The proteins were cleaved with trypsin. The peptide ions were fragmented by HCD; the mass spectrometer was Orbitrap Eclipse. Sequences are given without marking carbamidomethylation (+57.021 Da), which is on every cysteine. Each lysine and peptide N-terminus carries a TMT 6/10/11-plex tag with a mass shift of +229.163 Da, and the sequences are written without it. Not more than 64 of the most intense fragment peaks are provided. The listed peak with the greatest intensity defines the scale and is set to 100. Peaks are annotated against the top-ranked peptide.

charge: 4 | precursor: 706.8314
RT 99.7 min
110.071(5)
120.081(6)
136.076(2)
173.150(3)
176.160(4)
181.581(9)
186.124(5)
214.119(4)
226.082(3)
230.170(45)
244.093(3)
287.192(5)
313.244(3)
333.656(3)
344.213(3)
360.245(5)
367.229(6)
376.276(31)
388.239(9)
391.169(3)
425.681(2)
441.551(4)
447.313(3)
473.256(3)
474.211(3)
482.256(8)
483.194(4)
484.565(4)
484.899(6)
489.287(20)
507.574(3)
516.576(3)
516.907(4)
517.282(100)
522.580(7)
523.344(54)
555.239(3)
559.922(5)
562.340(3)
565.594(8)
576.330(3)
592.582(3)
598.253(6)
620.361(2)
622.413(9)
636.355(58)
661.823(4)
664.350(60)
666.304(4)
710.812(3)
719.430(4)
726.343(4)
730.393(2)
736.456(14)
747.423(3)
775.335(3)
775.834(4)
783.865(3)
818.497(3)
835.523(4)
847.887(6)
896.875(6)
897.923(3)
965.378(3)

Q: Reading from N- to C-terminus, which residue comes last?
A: That is lysine (K).

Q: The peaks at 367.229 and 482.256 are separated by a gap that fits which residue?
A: Between the peaks lies a gap of 115.027, matching aspartate (D), for which the residue mass is 115.027.

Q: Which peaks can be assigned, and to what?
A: y1+ = 376.276, y2+ = 523.344, y3+ = 622.413, y4+ = 736.456, y5+ = 835.523, b1+ = 367.229, b2+ = 482.256, y4-NH3+ = 719.430, y5-NH3+ = 818.497, b4-H3PO4+ = 666.304, b4-H3PO4++ = 333.656, b5-H3PO4++ = 391.169, b8-H3PO4++ = 710.812, b9-H3PO4++ = 775.335, b11-H3PO4++ = 896.875, internal KENE = 730.393, Imm-H = 110.071, Imm-F = 120.081, intact tag = 230.170, b9-H3PO4++ isotope = 775.834

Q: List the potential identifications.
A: HDS(ph)DDS(ph)DKENEVVNVFK (high)

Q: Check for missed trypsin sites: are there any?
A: Number missed: 1, directly after K8.

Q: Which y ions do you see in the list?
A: y1, y2, y3, y4 and y5.

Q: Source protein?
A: Small subunit rRNA processing factor, putative (PF3D7_1207100, Q8I5X4), residues 706 to 722.

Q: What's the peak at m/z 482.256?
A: At m/z 482.256: b2+, corresponding to the first 2 residues (HD), charge 1+.